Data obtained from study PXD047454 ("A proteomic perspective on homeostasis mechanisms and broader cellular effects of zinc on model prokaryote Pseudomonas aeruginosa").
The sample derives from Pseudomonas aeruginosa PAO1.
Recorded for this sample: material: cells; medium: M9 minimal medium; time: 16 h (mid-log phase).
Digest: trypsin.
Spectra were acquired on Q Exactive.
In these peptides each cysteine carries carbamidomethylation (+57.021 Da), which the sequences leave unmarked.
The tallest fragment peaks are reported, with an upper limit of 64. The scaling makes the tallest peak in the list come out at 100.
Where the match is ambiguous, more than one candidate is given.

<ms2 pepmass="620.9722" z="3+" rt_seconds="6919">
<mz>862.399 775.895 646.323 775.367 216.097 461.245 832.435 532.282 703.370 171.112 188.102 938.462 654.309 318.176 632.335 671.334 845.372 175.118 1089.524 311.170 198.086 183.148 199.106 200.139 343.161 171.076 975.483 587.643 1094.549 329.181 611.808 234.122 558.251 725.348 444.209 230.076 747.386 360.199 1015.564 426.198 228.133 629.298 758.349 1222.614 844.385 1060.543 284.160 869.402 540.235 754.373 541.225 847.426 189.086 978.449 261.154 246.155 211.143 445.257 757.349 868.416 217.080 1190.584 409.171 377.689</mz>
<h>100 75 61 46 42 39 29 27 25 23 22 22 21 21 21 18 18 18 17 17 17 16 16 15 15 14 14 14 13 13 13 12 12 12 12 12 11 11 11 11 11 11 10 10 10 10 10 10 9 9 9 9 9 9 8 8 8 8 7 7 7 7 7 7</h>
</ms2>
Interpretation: NTIDNLTNISENATNAR
Estimated probability: 99%
PTMs: none
Chemical formula: C74H125N25O31
Error: -1.4 ppm
Cleavages seen: 15 of 16
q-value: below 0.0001
Source protein: B-type flagellin (fliC, P72151)
Species: Pseudomonas aeruginosa
Precursor neutral mass: 1859.895 Da
What each peak is: 175.118: y1, 246.155: y2, 360.199: y3, 461.245: y4, 532.282: y5, 646.323: y6, 775.367: y7, 862.399: y8, 975.483: y9, 1089.524: y10, 216.097: b2, 329.181: b3, 444.209: b4, 558.251: b5, 671.334: b6, 629.298: y6-NH3, 844.385: y8-H2O, 845.372: y8-NH3, 198.086: b2-H2O, 311.170: b3-H2O, 426.198: b4-H2O, 540.235: b5-H2O, 541.225: b5-NH3, 654.309: b6-NH3, 754.373: b7-H2O, 868.416: b8-H2O, 869.402: b8-NH3, 188.102: a2, 189.086: int. SE-CO, 200.139: int. NL-CO, 217.080: int. SE, 228.133: int. NL, 230.076: int. DN, 343.161: int. IDN